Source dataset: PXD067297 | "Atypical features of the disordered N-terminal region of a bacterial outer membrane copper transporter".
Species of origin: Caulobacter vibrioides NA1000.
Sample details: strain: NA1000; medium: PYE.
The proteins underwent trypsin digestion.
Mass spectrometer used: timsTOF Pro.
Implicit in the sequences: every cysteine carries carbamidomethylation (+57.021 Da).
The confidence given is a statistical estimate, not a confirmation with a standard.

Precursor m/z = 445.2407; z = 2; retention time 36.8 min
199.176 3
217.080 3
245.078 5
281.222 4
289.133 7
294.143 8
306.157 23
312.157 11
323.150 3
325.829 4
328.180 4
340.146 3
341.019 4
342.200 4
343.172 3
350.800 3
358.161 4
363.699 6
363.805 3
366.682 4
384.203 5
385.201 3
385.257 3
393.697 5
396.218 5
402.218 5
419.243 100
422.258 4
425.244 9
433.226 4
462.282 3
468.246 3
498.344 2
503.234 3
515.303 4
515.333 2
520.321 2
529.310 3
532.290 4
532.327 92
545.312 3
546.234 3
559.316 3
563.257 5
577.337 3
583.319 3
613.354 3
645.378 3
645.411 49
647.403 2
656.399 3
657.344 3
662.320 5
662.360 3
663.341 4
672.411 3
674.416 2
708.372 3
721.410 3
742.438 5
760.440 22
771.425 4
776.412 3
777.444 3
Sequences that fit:
1) EDLLLMR	0.90
Modifications: none
Chemical formula: C38H68N10O12S
Precursor error: -7.9 ppm
Intensity explained: 63%
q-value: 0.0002
From protein: Arginine biosynthesis bifunctional protein ArgJ (argJ, Q9A3Y4)
Taxon: Caulobacter vibrioides
Measured neutral mass: 888.467 Da
Peaks accounted for:
199.176 3 ?
217.080 3 a2
245.078 5 b2
281.222 4 ?
289.133 7 y2-17
294.143 8 ?
306.157 23 y2
312.157 11 ?
323.150 3 ?
325.829 4 ?
328.180 4 ?
340.146 3 ?
341.019 4 ?
342.200 4 int. DLL
343.172 3 ?
350.800 3 ?
358.161 4 b3
363.699 6 ?
363.805 3 ?
366.682 4 ?
384.203 5 ?
385.201 3 ?
385.257 3 ?
393.697 5 ?
396.218 5 ?
402.218 5 y3-17
419.243 100 y3
422.258 4 ?
425.244 9 ?
433.226 4 ?
462.282 3 ?
468.246 3 ?
498.344 2 ?
503.234 3 ?
515.303 4 y4-17
515.333 2 ?
520.321 2 ?
529.310 3 ?
532.290 4 ?
532.327 92 y4
545.312 3 ?
546.234 3 ?
559.316 3 ?
563.257 5 ?
577.337 3 ?
583.319 3 ?
613.354 3 ?
645.378 3 ?
645.411 49 y5
647.403 2 ?
656.399 3 ?
657.344 3 ?
662.320 5 ?
662.360 3 ?
663.341 4 ?
672.411 3 ?
674.416 2 ?
708.372 3 ?
721.410 3 ?
742.438 5 ?
760.440 22 y6
771.425 4 ?
776.412 3 ?
777.444 3 ?